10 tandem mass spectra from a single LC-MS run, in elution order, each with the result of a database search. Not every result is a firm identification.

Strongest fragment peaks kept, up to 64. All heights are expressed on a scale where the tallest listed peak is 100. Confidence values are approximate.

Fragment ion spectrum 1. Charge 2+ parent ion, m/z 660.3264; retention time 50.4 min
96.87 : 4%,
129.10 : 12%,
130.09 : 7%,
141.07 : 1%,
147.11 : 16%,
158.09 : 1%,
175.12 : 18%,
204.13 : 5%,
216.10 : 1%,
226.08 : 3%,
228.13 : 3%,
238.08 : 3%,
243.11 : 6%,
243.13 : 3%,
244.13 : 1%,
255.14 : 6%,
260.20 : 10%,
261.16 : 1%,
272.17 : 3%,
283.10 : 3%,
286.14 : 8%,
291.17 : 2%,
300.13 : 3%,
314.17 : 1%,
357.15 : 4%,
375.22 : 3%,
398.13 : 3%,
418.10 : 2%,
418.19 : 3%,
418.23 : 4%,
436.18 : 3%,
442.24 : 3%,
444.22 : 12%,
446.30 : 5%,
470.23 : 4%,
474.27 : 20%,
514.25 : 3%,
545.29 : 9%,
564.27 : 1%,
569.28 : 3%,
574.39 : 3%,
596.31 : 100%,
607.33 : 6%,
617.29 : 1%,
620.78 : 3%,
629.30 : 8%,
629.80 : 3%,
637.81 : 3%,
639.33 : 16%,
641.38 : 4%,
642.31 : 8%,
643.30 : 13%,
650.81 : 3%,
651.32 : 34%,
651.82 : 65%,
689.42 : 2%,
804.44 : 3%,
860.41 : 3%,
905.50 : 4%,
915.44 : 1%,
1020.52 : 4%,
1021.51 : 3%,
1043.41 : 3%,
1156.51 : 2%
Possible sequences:
  [Carbamidomethyl]-QNDTDDKSVIK 70%
  none of these 30%
Assignments:
parent-NH3²⁺ 651.82
parent-H2O²⁺ 651.32
y1 147.11
y1-H2O 129.10
y2 260.20
y1-NH3 130.09
y4 446.30
y9 1020.52
y8 905.50
b9-NH3 1043.41
y5 574.39
b2 300.13
y7 804.44
b3-NH3 398.13
b2-NH3 283.10
y6 689.42
b10-NH3 1156.51
a1 158.09

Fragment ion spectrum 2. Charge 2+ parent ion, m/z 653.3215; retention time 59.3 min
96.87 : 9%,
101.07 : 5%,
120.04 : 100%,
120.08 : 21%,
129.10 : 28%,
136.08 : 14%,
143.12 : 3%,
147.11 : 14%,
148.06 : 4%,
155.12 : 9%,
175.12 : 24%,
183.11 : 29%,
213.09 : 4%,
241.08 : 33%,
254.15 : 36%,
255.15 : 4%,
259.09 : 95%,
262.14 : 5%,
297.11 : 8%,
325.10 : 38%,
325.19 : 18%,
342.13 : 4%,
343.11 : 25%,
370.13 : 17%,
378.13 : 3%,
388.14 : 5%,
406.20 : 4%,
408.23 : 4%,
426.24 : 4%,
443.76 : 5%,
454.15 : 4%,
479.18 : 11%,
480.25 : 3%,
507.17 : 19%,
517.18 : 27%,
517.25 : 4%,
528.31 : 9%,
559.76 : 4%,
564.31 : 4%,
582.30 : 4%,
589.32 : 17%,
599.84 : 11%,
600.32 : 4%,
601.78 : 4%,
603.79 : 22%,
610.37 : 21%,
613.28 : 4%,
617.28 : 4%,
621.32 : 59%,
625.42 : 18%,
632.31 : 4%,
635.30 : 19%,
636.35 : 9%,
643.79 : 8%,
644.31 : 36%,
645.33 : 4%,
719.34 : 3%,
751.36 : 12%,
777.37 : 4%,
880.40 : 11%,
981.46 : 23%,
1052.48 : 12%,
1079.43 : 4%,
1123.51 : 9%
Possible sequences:
  [Delta:H(2)C(2)]-VGAATETEMKDK 65%
  none of these 35%
Assignments:
parent-H2O²⁺ 644.31
b3 254.15
b2 183.11
y1-H2O 129.10
y8 981.46
b4 325.19
y1 147.11
y6 751.36
y9 1052.48
y7 880.40
a2 155.12
y10 1123.51
y2 262.14
b5-H2O 408.23
b5 426.24
y5-H2O 632.31

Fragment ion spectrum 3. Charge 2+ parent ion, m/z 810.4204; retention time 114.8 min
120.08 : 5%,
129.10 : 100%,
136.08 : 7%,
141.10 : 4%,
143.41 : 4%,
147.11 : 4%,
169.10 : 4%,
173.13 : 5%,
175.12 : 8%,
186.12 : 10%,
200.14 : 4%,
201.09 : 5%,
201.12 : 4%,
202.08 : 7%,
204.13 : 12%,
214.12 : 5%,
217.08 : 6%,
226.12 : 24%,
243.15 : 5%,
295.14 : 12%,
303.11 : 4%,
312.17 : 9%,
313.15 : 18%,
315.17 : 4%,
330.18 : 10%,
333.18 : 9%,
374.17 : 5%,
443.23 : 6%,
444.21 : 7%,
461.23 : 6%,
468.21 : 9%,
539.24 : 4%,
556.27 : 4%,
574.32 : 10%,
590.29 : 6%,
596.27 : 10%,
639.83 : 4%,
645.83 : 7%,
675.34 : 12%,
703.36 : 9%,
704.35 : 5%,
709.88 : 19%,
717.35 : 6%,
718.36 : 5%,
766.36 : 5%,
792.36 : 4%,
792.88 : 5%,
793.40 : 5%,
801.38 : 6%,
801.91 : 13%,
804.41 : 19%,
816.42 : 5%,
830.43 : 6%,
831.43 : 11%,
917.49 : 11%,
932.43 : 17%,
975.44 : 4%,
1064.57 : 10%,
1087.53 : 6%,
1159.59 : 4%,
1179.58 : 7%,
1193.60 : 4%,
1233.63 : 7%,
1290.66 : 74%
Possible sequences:
  SNKPEFITEIQE[Carbamidomethyl]K 70%
  SNKPEFITEIQEK[Carbamidomethyl] 5%
  none of these 25%
Same sequence; the site is what is uncertain.
Assignments, taking the likeliest candidate:
y1-H2O 129.10
y10 1290.66
y11²⁺ 709.88
y6 804.41
b3-NH3 313.15
parent-NH3²⁺ 801.91
y4 574.32
y8 1064.57
b3 330.18
y5 703.36
b3-H2O 312.17
y2 333.18
y10²⁺ 645.83
b2 202.08
y3-NH3 444.21
int PEFITE 717.35
y3-H2O 443.23
y3 461.23
b7 816.42
int PEF 374.17
int NK 243.15
immonium F 120.08
y2-H2O 315.17
y9 1193.60
b5 556.27
b5-NH3 539.24
y1 147.11
b10 1159.59

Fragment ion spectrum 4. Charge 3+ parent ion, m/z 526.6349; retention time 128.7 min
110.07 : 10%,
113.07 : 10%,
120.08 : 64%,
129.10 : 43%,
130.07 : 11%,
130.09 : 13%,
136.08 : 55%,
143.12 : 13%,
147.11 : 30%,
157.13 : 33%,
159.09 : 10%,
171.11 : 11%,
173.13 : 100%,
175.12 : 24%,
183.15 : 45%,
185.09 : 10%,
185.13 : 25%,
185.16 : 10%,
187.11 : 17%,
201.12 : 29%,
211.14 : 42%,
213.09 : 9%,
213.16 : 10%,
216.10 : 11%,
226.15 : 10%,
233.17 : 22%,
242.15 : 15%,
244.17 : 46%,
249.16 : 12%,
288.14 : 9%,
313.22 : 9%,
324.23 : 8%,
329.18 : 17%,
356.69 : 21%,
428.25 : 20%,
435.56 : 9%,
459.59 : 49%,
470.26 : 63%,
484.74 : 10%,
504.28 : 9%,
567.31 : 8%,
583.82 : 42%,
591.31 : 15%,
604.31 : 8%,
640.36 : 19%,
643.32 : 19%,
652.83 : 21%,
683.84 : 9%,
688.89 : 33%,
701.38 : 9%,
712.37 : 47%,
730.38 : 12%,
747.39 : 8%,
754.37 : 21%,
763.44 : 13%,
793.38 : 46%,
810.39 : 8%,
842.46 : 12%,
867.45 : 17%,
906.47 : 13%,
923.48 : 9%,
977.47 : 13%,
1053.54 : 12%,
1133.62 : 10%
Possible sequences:
  SIPLIASYHTHLPK with an M+1 precursor 90%
Assignments:
a2 173.13
immonium Y 136.08
y12³⁺ 459.59
y2 244.17
y1-H2O 129.10
y10²⁺ 583.82
y12²⁺ 688.89
y1 147.11
b2 201.12
y11²⁺ 640.36
y1-NH3 130.09
y9 1053.54
y2-H2O 226.15
immonium H 110.07
int IPL 324.23

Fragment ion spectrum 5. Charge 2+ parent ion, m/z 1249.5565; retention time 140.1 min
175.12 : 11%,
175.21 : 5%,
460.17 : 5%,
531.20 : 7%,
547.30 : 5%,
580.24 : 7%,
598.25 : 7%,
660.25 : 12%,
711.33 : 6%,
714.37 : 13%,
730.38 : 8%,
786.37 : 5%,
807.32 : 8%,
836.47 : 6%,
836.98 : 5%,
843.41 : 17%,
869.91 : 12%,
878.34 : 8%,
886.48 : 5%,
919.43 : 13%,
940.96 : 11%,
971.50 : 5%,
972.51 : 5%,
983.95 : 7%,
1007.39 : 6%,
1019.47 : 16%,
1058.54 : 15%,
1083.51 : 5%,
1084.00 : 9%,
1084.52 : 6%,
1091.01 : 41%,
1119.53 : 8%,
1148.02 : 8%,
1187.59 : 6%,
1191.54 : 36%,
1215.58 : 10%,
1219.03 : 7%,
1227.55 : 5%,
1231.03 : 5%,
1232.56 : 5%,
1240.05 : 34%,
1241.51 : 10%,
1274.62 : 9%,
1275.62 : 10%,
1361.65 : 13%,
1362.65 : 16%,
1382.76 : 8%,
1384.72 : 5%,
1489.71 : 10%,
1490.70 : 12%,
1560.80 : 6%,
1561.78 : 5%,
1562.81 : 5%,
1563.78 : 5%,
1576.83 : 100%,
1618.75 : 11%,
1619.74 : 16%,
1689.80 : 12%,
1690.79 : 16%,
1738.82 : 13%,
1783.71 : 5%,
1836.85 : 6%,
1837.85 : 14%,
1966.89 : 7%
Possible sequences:
  DSGAEAEFAEQSSESKEH[Oxidation]AGLFR 35%
  none of these 65%
Assignments:
b7 660.25
y1 175.12
b8 807.32
b9 878.34
b6 531.20
b10 1007.39
b5 460.17

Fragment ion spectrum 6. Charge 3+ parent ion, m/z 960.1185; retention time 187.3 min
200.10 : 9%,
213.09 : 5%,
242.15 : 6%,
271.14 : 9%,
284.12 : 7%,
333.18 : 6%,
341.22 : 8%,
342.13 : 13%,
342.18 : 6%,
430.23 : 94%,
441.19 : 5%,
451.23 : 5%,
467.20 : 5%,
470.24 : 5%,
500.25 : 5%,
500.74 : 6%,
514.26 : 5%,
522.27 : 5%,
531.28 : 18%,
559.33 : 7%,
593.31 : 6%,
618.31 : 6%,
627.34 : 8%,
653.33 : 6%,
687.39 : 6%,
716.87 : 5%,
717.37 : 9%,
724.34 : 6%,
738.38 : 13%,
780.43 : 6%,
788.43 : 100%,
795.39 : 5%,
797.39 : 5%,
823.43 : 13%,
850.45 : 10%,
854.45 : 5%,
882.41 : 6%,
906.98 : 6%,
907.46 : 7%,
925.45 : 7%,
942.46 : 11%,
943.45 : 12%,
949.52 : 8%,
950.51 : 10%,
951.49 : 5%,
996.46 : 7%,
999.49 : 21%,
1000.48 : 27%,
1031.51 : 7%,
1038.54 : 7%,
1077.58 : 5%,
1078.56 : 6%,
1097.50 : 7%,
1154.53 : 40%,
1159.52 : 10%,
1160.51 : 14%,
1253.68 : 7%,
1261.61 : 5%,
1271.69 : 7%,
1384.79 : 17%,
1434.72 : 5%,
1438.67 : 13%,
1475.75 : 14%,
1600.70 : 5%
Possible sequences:
  VLQAFQYVQSNPDEVC[Carbamidomethyl]PAN[Deamidated]WTPGEK 85%
  VLQAFQYVQSN[Deamidated]PDEVC[Carbamidomethyl]PANWTPGEK 5%
Same sequence; the site is what is uncertain.
Assignments, taking the likeliest candidate:
y4 430.23
y9 1000.48
y5 531.28
y10 1160.51
int PDE 342.13
b7 850.45
b8 949.52
b3 341.22
int PAN[Deamidated] 284.12
b5 559.33
b6 687.39
y9²⁺ 500.74
y3 333.18
y14 1600.70
b9 1077.58
y5-NH3 514.26
b11-NH3 1261.61

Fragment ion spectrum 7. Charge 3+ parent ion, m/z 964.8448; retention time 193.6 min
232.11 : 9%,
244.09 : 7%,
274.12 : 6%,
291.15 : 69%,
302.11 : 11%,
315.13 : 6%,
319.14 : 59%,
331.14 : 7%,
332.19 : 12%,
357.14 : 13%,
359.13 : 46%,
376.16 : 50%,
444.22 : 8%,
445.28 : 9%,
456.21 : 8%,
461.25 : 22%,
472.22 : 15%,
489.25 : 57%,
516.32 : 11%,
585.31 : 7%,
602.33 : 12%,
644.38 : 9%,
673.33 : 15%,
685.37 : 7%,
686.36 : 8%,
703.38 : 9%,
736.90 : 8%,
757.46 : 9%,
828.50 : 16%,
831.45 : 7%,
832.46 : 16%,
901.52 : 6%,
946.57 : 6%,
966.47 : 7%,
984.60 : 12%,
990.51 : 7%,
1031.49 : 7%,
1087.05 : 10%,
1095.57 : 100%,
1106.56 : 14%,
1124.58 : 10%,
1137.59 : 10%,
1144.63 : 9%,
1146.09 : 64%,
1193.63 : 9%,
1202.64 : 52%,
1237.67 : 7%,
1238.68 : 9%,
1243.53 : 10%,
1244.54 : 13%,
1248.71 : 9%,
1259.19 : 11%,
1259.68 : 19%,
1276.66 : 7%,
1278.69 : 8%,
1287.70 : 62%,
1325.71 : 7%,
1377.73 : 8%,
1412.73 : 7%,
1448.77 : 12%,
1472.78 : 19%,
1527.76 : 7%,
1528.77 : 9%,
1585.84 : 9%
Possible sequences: no confident match

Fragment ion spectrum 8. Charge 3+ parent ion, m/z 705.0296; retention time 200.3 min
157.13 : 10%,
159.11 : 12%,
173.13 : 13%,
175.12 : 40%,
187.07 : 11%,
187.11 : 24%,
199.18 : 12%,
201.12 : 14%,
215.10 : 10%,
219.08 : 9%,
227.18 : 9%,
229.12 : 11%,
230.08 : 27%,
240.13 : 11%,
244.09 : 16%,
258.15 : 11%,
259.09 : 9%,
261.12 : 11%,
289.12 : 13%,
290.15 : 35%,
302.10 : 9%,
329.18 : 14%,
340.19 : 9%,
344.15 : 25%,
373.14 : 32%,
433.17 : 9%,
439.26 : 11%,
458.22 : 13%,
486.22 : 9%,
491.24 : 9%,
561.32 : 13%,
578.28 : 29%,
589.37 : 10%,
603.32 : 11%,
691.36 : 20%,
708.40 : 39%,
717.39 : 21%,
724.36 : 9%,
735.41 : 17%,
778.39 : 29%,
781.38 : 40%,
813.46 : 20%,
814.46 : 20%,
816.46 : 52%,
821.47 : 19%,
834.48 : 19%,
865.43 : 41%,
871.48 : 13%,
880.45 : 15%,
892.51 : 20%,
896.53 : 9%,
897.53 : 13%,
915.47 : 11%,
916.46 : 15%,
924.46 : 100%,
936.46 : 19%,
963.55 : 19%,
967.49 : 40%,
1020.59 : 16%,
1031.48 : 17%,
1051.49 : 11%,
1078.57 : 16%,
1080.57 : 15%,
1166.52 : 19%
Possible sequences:
  DVAM[Oxidation]VFQSYALYPHLSVR with an M+1 precursor 45%
  none of these 55%
Assignments:
y1 175.12
y6 708.40
a2 187.11
y12²⁺ 717.39
y7 871.48
a3 258.15
b2 215.10
b4 433.17

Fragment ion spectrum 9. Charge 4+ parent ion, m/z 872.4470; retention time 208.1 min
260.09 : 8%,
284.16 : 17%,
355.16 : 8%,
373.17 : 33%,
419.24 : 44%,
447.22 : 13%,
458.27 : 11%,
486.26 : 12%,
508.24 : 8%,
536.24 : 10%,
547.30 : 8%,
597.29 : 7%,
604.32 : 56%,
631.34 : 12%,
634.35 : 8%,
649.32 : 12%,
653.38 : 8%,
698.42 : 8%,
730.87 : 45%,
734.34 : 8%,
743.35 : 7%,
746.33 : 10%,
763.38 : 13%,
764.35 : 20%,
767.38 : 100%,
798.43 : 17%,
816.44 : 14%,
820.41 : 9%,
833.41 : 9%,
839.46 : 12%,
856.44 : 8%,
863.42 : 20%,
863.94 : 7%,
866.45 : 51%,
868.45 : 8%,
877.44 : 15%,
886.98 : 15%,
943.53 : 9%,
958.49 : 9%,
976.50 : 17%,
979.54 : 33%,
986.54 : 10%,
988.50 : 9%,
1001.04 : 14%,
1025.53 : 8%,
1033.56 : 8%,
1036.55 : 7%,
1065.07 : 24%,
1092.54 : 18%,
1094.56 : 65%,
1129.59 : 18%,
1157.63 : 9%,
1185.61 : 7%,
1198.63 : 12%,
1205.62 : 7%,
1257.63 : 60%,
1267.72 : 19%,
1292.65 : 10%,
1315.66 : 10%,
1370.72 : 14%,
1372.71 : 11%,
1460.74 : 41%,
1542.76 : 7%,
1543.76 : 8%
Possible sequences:
  EAITEAQLDEQEGADIMM[Oxidation]VKPGLAYLDIIHR with an M+1 precursor 50%
  EAITEAQLDEQEGADIM[Oxidation]MVKPGLAYLDIIHR with an M+1 precursor 40%
Same sequence; the site is what is uncertain.
Assignments, taking the likeliest candidate:
y19²⁺ 1065.07
y11 1267.72
y20²⁺ 1129.59
y23³⁺ 877.44
y15²⁺ 886.98
y17²⁺ 1001.04
y23²⁺ 1315.66
y16²⁺ 943.53
y11²⁺ 634.35
y5 653.38
b8 856.44
y12²⁺ 698.42
b6-H2O 597.29
b7 743.35
y18²⁺ 1036.55

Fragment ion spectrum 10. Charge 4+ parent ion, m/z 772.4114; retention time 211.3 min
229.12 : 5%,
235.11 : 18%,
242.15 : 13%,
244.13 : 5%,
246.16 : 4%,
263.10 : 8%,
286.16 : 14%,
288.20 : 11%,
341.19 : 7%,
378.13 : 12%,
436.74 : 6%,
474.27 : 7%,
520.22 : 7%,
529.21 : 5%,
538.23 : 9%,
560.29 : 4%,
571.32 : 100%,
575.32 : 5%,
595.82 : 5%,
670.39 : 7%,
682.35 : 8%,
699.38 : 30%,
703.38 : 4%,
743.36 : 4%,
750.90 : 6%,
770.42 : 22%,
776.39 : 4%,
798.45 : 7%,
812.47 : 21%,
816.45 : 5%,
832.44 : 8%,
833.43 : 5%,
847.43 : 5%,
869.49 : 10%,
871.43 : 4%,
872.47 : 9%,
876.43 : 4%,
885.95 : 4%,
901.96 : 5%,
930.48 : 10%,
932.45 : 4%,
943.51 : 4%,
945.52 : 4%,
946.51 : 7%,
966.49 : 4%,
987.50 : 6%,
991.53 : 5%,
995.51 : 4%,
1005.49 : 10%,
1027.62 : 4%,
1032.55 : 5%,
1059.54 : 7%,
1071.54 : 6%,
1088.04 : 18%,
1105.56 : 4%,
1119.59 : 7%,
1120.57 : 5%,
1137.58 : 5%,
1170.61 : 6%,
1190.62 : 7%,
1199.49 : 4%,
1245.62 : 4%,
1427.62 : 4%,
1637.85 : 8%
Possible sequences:
  TAAFM[Oxidation]PLQEVSINRVEGLSDVLQPGEIR with an M+1 precursor 99%
Assignments:
y5 571.32
y6 699.38
y7 812.47
b20²⁺ 1088.04
y5²⁺ 286.16
int LQ 242.15
y2 288.20
b9 1005.49
b17²⁺ 930.48
b5 538.23
y6-NH3 682.35
y6-H2O²⁺ 341.19
b5-H2O 520.22
y4 474.27
y18²⁺ 991.53
b16²⁺ 901.96
int EV 229.12
y19-NH3²⁺ 1032.55
b3 244.13
b21²⁺ 1137.58
y27³⁺ 995.51
b8 876.43

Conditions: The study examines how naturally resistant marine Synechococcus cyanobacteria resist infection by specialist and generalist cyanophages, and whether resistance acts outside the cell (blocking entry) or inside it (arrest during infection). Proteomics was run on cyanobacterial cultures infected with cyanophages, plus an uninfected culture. Recorded for this sample: organism: Synechococcus; treatment: cyanophage infection. Proteolytic enzyme: trypsin. Which instrument and fragmentation? Q Exactive and HCD.